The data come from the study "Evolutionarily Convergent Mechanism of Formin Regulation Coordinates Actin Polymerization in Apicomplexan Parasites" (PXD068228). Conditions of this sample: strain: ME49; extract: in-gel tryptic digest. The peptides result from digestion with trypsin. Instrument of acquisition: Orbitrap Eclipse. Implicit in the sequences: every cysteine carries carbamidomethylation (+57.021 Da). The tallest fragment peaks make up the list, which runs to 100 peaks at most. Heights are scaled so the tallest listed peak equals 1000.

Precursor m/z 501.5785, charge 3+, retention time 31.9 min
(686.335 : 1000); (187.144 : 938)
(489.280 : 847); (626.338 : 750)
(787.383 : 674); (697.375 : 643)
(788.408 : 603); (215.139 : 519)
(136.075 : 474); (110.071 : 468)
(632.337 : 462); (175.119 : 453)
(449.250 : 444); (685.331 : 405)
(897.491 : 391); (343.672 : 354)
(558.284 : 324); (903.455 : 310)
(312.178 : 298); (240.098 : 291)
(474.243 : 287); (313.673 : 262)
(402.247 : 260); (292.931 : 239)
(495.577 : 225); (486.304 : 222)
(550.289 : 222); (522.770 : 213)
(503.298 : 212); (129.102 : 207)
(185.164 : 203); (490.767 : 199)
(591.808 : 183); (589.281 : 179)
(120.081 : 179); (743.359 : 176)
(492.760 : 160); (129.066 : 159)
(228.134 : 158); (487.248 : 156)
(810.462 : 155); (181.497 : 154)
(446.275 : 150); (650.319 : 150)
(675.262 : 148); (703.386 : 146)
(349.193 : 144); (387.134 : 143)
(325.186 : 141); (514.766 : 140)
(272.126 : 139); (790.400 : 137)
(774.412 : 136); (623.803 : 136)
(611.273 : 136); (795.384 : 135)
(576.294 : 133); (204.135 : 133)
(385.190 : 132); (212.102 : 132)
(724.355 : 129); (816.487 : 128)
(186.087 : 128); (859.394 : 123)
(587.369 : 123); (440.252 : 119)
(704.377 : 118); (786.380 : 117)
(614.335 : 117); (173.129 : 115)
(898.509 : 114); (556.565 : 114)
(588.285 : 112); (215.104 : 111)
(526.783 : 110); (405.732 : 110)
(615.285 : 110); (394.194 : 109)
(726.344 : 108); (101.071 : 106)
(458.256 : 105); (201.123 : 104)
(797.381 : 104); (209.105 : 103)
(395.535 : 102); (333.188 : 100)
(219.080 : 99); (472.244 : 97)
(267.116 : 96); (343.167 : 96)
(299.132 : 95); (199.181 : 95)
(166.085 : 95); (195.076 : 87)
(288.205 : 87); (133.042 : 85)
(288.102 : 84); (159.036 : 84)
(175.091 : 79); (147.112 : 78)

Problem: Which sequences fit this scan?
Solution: QQM[Oxidation]AMSLAHSLNR (0.90); else QQMAM[Oxidation]SLAHSLNR (0.05)

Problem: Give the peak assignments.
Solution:
175.119,y1
402.247,y3
489.280,y4
626.338,y5
313.673,y5 2+
697.375,y6
349.193,y6 2+
810.462,y7
405.732,y7 2+
897.491,y8
449.250,y8 2+
514.766,y9 2+
550.289,y10 2+
623.803,y11 2+
591.808,y11-CH4SO 2+
240.098,b2-NH3
387.134,b3-NH3
675.262,b6-H2O
101.071,a1
495.577,precursor-H2O 3+
110.071,imm(H)

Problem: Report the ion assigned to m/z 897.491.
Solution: Peak m/z 897.491 -> y8: the last 8 residues (SLAHSLNR), charge 1+.

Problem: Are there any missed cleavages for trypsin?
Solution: No.

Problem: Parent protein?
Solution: Nucleolar protein 5, putative (TGME49_205510, S8F8S4), residues 140 to 152.

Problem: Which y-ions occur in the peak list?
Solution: y1, y3, y4, y5, y6, y7, y8, y9, y10 and y11.